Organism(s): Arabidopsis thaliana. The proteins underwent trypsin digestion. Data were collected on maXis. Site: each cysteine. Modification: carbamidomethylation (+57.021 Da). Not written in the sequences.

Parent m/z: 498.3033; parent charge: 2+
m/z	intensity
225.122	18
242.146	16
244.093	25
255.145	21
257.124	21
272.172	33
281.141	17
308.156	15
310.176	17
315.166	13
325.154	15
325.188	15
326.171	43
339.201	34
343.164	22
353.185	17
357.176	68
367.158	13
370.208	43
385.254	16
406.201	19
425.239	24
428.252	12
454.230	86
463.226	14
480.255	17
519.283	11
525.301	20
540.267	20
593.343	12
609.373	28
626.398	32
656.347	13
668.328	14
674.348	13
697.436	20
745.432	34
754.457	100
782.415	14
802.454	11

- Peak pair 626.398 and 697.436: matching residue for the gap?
  The spacing comes out at 71.038. That corresponds to alanine (A), residue mass 71.037.

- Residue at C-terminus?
  Arginine, symbol R.

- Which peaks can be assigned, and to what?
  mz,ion
754.46,y7
370.21,b4
272.17,y2
626.40,y5
609.37,y5-NH3
257.12,internal GAQ
255.15,y2-NH3
697.44,y6
225.12,b2-NH3
353.19,b4-NH3
480.26,b5-H2O
385.25,y3
593.34,b6-H2O

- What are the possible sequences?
  - QLGAQLIPR (prob. 0.99)

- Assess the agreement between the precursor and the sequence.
  Since the calculated m/z is 498.3035, the error works out to -0.3 ppm.